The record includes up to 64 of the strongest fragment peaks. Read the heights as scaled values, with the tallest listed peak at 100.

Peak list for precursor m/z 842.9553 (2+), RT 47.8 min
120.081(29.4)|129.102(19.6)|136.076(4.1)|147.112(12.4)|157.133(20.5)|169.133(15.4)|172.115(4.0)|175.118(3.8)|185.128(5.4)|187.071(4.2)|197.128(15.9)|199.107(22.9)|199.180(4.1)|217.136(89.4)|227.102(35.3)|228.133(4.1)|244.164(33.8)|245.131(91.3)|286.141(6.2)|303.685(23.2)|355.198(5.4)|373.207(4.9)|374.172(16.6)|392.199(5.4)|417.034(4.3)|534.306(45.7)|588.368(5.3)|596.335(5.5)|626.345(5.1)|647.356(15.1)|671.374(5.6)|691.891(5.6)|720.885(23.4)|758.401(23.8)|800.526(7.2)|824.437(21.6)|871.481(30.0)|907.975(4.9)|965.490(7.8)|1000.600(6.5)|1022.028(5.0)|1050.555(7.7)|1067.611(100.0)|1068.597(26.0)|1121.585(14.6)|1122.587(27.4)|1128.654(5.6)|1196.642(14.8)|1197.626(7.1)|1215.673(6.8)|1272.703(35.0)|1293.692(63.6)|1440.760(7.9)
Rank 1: MIFPEPVISQAVEPK (firm)
Elemental formula: C78H125N17O22S | Calculated monoisotopic mass: 1683.8906 Da | Explained intensity: 71% | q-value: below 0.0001 | Protein: Elongation factor G (fusA, A0A0J5VT33) | Protein positions: 407-421 | Precursor neutral mass: 1683.896 Da | Stretches of unproven order: M1-I2, P6-V7, Q10-V12
Assignments:
ion	m/z
F immonium	120.08
y1-H2O	129.10
y1	147.11
int PV-CO	169.13
int PV	197.13
int PE-CO	199.11
a2	217.14
int PE	227.10
y2	244.16
b2	245.13
y3-H2O	355.20
y3	373.21
b3	392.20
y10++	534.31
int PVISQA	596.34
y12++	647.36
y6	671.37
y13++	720.89
y7	758.40
y8	871.48
y10	1067.61
y11	1196.64
y12	1293.69
y13	1440.76
Further peaks fit a co-eluting peptide: ADVQGSQEALVQSLLK/2 at m/z 843.46, with b2 187.07, y5 588.37, y9 1000.60, y10 1128.65, y12 1272.70

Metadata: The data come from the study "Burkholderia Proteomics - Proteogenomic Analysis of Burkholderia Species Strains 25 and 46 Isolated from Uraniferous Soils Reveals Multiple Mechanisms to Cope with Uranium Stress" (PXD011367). Biological source: Burkholderia sp. H5.7(2011). The sample: strain: SRS-46; genome: SAMN08567954; material: cells; treatment: untreated (no uranium); dose: 0 µM uranium; time: 1 day; medium: 4 M medium with 0.04% yeast extract. Proteins were cut into peptides with trypsin. MS/MS acquired on Q Exactive.